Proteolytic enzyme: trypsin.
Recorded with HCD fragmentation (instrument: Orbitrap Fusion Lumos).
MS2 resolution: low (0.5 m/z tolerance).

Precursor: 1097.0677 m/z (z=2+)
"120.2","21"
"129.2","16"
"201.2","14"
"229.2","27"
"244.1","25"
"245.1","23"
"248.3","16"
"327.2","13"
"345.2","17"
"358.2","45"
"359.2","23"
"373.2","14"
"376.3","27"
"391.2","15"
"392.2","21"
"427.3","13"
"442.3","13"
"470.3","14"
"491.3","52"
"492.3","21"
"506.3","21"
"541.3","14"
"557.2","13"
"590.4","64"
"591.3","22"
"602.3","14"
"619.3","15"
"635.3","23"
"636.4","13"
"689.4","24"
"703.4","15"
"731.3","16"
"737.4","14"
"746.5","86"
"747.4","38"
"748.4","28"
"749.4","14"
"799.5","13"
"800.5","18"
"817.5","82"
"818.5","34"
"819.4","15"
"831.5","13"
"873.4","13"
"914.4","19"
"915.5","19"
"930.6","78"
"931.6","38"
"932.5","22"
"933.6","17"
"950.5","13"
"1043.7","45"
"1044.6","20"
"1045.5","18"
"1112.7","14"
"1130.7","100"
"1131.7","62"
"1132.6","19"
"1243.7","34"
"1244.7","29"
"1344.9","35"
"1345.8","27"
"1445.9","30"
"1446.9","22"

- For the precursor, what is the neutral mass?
  Mass (neutral) 2192.121 Da, computed as (m/z − 1.00728) × 2.

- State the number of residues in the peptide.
  Residue count: 20.

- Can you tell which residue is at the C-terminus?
  Lysine, i.e. K.

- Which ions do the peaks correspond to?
  y11: 1130.7
y7: 746.5
y8: 817.5
y9: 930.6
y5: 590.4
y11 iso1: 1131.7
y4: 491.3
b3: 358.2
y10: 1043.7
y9 iso1: 931.6
y7 iso1: 747.4
y13: 1344.9
y12: 1243.7
y8 iso1: 818.5
y14: 1445.9
y12 iso1: 1244.7
y13 iso1: 1345.8
y3: 376.3
b2: 229.2
y6: 689.4
y14 iso1: 1446.9
immonium F: 120.2
y4 iso1: 492.3
y10 iso1: 1044.6
y8-NH3: 800.5
b6-NH3: 731.3
y2: 248.3
y1-H2O: 129.2
b5: 619.3
b5-NH3: 602.3
a2: 201.2
y11-H2O: 1112.7
b7-H2O: 831.5
y8-H2O: 799.5
b8: 950.5

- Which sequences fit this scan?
  * IDEFNETTLSLLAGVVDQTK | 0.99

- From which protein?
  EF-hand domain-containing protein (A0A913XWJ0), residues 73 to 92.

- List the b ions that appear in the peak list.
  b2, b3, b5 and b8.